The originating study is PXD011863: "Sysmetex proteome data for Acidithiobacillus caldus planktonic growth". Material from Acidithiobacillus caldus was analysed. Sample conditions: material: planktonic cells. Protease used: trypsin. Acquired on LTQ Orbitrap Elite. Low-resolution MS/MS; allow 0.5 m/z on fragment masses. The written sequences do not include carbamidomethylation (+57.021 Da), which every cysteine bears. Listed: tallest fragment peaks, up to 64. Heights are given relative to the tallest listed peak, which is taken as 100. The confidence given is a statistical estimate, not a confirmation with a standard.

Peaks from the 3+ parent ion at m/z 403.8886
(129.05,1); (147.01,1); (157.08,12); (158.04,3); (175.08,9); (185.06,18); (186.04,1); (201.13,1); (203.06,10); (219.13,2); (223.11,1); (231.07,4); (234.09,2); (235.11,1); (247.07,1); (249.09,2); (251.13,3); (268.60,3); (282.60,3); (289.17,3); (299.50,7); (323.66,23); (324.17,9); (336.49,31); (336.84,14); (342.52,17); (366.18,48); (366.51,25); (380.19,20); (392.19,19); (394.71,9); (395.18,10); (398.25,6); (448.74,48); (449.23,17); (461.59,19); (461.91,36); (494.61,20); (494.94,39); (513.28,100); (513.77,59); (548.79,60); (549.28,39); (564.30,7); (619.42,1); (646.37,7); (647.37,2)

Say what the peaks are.
y1 +R: 175.08
y4 +SMR: 549.28
y5 +P: 646.37
y5^2+: 323.66
y6^2+ +I: 380.19
y7^2+ +H: 448.74
y7^3+: 299.50
y8^2+ +E: 513.28
y8^3+: 342.52
y9^2+ +A: 548.79
b2 +LA: 185.06
b5 +EHI: 564.30
b5^2+: 282.60
a2 or y1-18: 157.08
y9^3+ or b7-18^2+: 366.18
y5 M+1: 647.37

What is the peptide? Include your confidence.
LAEHIPSMRR
Confidence in the match: 99%

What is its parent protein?
2-C-methyl-D-erythritol 2,4-cyclodiphosphate synthase (ispF, A0A1E7YNL2), residues 108 to 117.

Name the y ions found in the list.
y1, y4, y5, y6, y7, y8 and y9.

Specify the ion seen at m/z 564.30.
The peak at m/z 564.30 is the ion b5, which here means the first 5 residues (LAEHI), charge 1+.